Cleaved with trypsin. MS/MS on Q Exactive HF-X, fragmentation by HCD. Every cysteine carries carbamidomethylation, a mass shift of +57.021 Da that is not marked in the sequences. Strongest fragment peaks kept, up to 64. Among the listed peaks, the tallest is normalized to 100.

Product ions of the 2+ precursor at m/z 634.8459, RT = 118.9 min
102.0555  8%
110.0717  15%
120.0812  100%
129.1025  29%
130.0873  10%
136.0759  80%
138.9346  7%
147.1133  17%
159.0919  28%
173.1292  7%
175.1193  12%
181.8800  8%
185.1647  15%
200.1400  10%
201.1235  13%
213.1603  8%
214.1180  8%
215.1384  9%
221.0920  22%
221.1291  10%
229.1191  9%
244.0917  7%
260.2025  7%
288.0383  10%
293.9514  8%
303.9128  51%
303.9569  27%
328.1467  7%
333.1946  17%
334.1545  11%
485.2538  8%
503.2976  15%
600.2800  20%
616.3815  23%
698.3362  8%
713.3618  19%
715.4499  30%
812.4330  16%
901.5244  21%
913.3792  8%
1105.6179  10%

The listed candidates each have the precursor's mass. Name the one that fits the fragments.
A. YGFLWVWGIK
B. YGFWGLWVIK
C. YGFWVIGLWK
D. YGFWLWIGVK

YGFWVIGLWK, labeled C. Matched b and y ions stand at 5 for A, 5 for B, 8 for C and 5 for D.

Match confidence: secure
Ions assigned: 120.0812 is immonium F; 129.1025 is y1-H2O; 130.0873 is y1-NH3; 136.0759 is immonium Y; 147.1133 is y1; 159.0919 is immonium W; 185.1647 is VI-CO internal; 213.1603 is VI internal; 221.0920 is b2; 333.1946 is y2; 334.1545 is FW internal; 503.2976 is y4; 616.3815 is y5; 715.4499 is y6; 901.5244 is y7; 1105.6179 is y9